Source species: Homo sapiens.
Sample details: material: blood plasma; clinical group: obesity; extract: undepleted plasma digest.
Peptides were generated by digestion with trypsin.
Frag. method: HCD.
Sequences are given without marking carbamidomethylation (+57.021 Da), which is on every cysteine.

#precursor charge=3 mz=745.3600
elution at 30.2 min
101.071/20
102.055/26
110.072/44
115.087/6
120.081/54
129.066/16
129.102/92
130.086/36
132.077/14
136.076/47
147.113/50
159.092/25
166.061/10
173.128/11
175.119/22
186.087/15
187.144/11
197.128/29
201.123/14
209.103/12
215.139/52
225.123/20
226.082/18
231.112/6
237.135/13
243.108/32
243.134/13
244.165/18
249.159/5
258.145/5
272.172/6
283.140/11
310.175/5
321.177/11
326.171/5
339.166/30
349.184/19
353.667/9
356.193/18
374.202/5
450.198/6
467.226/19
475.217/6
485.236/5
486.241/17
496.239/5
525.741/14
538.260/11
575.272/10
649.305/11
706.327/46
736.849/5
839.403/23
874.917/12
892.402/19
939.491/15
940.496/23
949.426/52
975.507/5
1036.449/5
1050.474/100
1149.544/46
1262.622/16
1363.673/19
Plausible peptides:
- ELNQAGQETLVTGWGYHSSR as its M+1 isotope | 90%
Modified residues: none
Calculated mass: 2232.0560 Da
Explained intensity: 64%
Protein: Vitamin K-dependent protein C (PROC, P04070)
Taxon: Homo sapiens
Interpreted peaks:
101.071/20 imm(Q)
102.055/26 a1
110.072/44 imm(H)
115.087/6 ?
120.081/54 ?
129.066/16 internal AG
129.102/92 ?
130.086/36 ?
132.077/14 ?
136.076/47 imm(Y)
147.113/50 ?
159.092/25 imm(W)
166.061/10 ?
173.128/11 internal VT-CO
175.119/22 y1
186.087/15 internal GQ
187.144/11 ?
197.128/29 ?
201.123/14 internal VT
209.103/12 ?
215.139/52 a2
225.123/20 b2-H2O
226.082/18 ?
231.112/6 ?
237.135/13 ?
243.108/32 internal NQ
243.134/13 b2
244.165/18 ?
249.159/5 ?
258.145/5 internal VTG
272.172/6 ?
283.140/11 ?
310.175/5 ?
321.177/11 ?
326.171/5 ?
339.166/30 b3-H2O
349.184/19 y3
353.667/9 y6^2+
356.193/18 internal LNQ
374.202/5 ?
450.198/6 ?
467.226/19 b4-H2O
475.217/6 y8^2+
485.236/5 b4
486.241/17 y4
496.239/5 ?
525.741/14 y9^2+
538.260/11 b5-H2O
575.272/10 y10^2+
649.305/11 y5
706.327/46 y6
736.849/5 ?
839.403/23 y15^2+
874.917/12 y16^2+
892.402/19 y7
939.491/15 ?
940.496/23 ?
949.426/52 y8
975.507/5 ?
1036.449/5 ?
1050.474/100 y9
1149.544/46 y10
1262.622/16 y11
1363.673/19 y12